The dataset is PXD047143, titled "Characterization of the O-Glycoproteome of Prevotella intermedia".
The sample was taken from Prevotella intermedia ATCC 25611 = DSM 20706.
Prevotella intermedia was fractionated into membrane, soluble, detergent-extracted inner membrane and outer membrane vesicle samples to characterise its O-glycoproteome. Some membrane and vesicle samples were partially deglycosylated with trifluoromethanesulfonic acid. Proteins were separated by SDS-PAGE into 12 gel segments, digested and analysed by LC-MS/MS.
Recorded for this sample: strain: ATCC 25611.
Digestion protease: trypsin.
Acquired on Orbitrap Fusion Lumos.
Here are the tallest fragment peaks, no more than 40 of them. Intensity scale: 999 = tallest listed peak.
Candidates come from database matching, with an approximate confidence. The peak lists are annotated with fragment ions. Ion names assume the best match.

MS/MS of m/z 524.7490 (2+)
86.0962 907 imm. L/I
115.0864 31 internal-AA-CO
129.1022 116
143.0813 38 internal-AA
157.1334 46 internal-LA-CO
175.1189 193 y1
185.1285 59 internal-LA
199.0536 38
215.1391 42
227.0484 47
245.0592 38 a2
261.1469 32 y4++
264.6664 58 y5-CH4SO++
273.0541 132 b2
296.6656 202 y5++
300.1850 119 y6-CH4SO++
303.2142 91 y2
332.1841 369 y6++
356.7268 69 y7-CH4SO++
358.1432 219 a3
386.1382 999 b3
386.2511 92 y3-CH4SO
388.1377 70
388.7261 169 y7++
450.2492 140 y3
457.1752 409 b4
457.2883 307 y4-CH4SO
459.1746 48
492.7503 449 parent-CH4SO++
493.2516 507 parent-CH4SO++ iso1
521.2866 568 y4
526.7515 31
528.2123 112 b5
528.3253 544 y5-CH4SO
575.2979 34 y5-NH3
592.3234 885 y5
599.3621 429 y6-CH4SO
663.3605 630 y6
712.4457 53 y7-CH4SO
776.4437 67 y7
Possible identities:
* C(+39.99)ELAAAM(+15.99)KR (favoured, 75%)
Observed mass: 1047.483 Da